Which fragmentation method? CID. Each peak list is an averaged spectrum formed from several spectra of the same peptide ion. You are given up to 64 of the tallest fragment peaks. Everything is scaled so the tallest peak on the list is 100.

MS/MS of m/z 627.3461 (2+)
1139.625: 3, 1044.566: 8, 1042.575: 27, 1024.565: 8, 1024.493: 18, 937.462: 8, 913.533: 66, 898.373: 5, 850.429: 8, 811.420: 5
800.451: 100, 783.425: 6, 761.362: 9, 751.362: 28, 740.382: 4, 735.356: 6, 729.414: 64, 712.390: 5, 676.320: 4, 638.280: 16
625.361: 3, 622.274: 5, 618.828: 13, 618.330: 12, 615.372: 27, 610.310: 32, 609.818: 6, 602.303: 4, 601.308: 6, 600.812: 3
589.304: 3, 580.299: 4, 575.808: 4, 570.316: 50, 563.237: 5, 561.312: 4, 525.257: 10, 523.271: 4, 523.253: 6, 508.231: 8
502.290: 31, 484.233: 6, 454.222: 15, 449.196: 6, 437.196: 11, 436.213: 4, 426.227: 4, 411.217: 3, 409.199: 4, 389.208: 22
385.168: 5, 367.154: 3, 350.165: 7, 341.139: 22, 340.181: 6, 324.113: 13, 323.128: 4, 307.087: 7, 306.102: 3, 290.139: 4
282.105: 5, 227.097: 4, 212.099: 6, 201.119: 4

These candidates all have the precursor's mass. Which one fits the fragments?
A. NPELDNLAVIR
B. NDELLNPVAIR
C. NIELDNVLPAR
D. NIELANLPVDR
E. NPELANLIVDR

Answer: E, NPELANLIVDR. Counting the matched b and y ions gives 8 for A, 2 for B, 2 for C, 4 for D and 14 for E.

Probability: 99%
Peak identities: [(290.139, "y2"), (389.208, "y3"), (502.290, "y4"), (615.372, "y5"), (729.414, "y6"), (800.451, "y7"), (913.533, "y8"), (1042.575, "y9"), (1139.625, "y10"), (570.316, "y10^2+"), (212.099, "b2"), (341.139, "b3"), (454.222, "b4"), (525.257, "b5"), (712.390, "y6-NH3"), (783.425, "y7-NH3"), (1024.565, "y9-H2O"), (561.312, "y10-H2O^2+"), (323.128, "b3-H2O"), (324.113, "b3-NH3"), (436.213, "b4-H2O"), (437.196, "b4-NH3"), (508.231, "b5-NH3"), (622.274, "b6-NH3"), (735.356, "b7-NH3"), (426.227, "a4"), (618.330, "parent-H2O^2+"), (618.828, "parent-NH3^2+"), (227.097, "PE internal"), (340.181, "PEL internal"), (411.217, "PELA internal")]